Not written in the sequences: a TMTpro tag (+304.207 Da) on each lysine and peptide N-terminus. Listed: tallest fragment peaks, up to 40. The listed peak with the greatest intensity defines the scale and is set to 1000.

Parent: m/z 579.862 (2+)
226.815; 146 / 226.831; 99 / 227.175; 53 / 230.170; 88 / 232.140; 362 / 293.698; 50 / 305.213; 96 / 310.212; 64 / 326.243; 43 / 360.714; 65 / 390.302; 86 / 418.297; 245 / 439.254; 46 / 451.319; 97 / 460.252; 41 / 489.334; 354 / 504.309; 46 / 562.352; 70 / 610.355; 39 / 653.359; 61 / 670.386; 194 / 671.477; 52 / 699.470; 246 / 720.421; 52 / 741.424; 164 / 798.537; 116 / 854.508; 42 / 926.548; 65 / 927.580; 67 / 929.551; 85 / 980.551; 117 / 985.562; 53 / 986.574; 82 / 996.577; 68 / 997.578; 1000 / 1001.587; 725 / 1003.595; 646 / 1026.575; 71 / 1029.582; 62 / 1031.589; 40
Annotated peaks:
| m/z | ion |
|---|---|
| 232.14 | y2 |
| 305.21 | whole tag |
| 310.21 | int PIV |
| 390.30 | a1 |
| 418.30 | b1 |
| 439.25 | int PIVE |
| 460.25 | y4 |
| 489.33 | b2 |
| 653.36 | y6-NH3 |
| 670.39 | y6 |
| 671.48 | a4 |
| 699.47 | b4 |
| 741.42 | y7 |
| 798.54 | b5 |
| 927.58 | b6 |
Rank 1: LAPIVEGR [99%]
Chemical formula: C46[13C]7H92N12[15N]2O14
Share of listed intensity explained: 36%
Cleavages seen: 5 of 7
Taxon: Bdellovibrio bacteriovorus
Stretches of unproven order: P3-I4, G7-R8

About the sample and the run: Species: Bdellovibrio bacteriovorus HD100. Sample conditions: strain: HD100 and K-12 MG1655; material: cell pellet; genotype: wild type; medium: Ca/HEPES buffer. Proteolysis: trypsin. Acquired on Orbitrap Fusion Lumos.